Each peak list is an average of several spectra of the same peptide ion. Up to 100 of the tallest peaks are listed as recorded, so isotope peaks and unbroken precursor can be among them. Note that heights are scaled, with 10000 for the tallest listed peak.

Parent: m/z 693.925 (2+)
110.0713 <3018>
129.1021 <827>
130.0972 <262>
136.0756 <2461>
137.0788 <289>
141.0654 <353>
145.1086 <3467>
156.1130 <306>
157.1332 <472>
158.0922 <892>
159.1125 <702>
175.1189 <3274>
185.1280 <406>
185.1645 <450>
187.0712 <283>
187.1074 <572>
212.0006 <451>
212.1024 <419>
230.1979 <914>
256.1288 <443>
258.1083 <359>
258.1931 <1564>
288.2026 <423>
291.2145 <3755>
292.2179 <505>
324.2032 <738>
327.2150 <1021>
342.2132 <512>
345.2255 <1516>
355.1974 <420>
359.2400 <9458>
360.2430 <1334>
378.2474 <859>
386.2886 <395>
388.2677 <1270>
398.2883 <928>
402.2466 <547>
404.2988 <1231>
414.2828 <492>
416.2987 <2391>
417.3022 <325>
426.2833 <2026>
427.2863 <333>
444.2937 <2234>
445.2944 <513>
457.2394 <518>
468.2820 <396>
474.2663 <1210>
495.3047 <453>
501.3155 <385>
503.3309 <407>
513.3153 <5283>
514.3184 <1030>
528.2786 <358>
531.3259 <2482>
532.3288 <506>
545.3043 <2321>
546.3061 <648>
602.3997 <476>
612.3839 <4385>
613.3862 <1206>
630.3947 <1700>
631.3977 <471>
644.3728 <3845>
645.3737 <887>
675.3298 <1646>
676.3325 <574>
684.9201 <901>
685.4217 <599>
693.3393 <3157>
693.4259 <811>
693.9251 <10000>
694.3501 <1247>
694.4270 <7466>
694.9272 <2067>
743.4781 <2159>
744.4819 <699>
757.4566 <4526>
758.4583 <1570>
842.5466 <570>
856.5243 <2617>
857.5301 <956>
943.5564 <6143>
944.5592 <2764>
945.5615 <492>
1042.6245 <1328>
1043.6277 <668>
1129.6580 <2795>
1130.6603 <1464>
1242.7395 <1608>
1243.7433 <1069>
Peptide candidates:
  [+144.1021]-LSVSVLVADAIR, 0.99
Peak assignments: 693.9251 is precursor²⁺; 359.2400 is y3; 694.4270 is precursor²⁺ isotope; 943.5564 is y9; 513.3153 is b4-H2O; 757.4566 is y7; 612.3839 is b5-H2O; 644.3728 is y6; 145.1086 is intact tag; 175.1189 is y1; 1129.6580 is y11; 944.5592 is y9 isotope; 856.5243 is y8; 531.3259 is b4; 416.2987 is a3; 545.3043 is y5; 444.2937 is b3; 743.4781 is b6; 694.9272 is precursor²⁺ 2nd isotope; 426.2833 is b3-H2O; 630.3947 is b5; 758.4583 is y7 isotope; 258.1931 is b1; 345.2255 is b2; 1130.6603 is y11 isotope; 360.2430 is y3 isotope; 1042.6245 is y10; 474.2663 is y4; 613.3862 is b5-H2O isotope; 514.3184 is b4-H2O isotope; 327.2150 is b2-H2O; 857.5301 is y8 isotope; 230.1979 is a1; 684.9201 is precursor-H2O²⁺; 158.0922 is y1-NH3; 645.3737 is y6 isotope; 159.1125 is int SV-CO; 744.4819 is b6 isotope; 1043.6277 is y10 isotope; 546.3061 is y5 isotope; 685.4217 is precursor-H2O²⁺ isotope; 187.1074 is int SV; 842.5466 is b7; 457.2394 is y4-NH3; 445.2944 is b3 isotope; 342.2132 is y3-NH3; 532.3288 is b4 isotope; 945.5615 is y9 2nd isotope; 602.3997 is a5; 157.1332 is int AI-CO; 631.3977 is b5 isotope; 288.2026 is y2; 503.3309 is a4; 185.1280 is int AI; 258.1083 is int ADA; 528.2786 is y5-NH3; 427.2863 is b3-H2O isotope; 417.3022 is a3 isotope; 187.0712 is int AD

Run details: Biological source: Plasmodium falciparum. Fragmentation | HCD.